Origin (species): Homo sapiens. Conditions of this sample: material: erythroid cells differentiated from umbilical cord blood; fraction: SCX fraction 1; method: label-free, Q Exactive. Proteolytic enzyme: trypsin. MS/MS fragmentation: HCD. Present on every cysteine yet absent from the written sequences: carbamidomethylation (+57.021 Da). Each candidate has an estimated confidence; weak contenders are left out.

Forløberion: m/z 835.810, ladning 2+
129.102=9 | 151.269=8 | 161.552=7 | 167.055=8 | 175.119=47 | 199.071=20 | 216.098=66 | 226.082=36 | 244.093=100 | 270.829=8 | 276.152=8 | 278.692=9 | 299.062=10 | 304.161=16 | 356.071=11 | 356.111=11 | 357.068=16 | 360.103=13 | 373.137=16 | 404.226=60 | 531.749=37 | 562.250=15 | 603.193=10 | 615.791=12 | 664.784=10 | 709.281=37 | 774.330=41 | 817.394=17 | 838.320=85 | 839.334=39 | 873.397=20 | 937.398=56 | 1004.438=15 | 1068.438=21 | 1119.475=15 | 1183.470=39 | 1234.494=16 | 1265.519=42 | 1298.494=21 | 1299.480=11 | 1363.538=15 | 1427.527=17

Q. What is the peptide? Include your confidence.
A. NEEDDMVEM[+15.9949]EEER (confidence 99%)

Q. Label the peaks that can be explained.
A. 175.119 is y1 | 216.098 is a2 | 226.082 is b2-H2O | 244.093 is b2 | 304.161 is y2 | 356.111 is b3-NH3 | 360.103 is int(EDD) | 373.137 is b3 | 562.250 is y4 | 603.193 is b5 | 709.281 is y5 | 774.330 is y6-CH4SO | 838.320 is y6 | 873.397 is y7-CH4SO | 937.398 is y7 | 1004.438 is y8-CH4SO | 1068.438 is y8 | 1183.470 is y9 | 1234.494 is y10-CH4SO | 1298.494 is y10 | 1363.538 is y11-CH4SO | 1427.527 is y11